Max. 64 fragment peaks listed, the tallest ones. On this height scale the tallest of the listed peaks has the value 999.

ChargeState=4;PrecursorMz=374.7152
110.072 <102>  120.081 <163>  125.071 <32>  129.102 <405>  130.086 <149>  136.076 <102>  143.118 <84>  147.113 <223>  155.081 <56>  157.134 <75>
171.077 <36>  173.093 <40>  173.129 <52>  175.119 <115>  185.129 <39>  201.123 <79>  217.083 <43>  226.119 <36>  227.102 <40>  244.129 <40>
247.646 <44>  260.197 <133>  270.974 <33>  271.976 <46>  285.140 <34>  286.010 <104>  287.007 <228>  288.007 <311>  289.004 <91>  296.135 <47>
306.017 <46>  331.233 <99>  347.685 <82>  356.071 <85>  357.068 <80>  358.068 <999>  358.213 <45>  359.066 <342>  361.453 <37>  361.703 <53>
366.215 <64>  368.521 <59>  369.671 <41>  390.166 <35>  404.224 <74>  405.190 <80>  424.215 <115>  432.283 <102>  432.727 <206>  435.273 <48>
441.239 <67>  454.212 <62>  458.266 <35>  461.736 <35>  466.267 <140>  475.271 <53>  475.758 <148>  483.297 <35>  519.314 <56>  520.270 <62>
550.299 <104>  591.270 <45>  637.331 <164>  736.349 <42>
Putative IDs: {"KDYLKTDISTALK": 0.99}
Theoretical neutral mass: 1494.8294 Da; Error: +1.6 ppm; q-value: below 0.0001; Observed mass: 1494.832 Da; Residues whose order the peaks leave open: K1-D2, Y3-D7
Matched peaks: y1-H2O+ = 129.102 | y1+ = 147.113 | b7++ = 432.727 | y1-NH3+ = 130.086 | y2+ = 260.197 | b7-NH3++ = 424.215 | imm(Y) = 136.076 | y4+ = 432.283 | y3+ = 331.233 | y5+ = 519.314 | b2-NH3+ = 227.102 | b2+ = 244.129 | b2-H2O+ = 226.119 | b3-NH3+ = 390.166

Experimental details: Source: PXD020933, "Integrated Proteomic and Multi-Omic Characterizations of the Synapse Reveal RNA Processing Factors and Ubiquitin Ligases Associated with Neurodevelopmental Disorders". The study covers Homo sapiens and Mus musculus. PSD fractionation (sucrose/Triton/deoxycholate) or antibody immunoprecipitation from cortex lysate; SDS-PAGE, gel slices trypsin-digested, peptides extracted, stage-tip desalting; nanoLC (EASY-nLC1200) on Q Exactive Plus Orbitrap. Conditions of this sample: strain: hiPSC-derived induced neurons; material: induced neurons; time: 3 weeks; extract: postsynaptic density fraction. Peptides were generated by digestion with trypsin. Peptides were fragmented with HCD.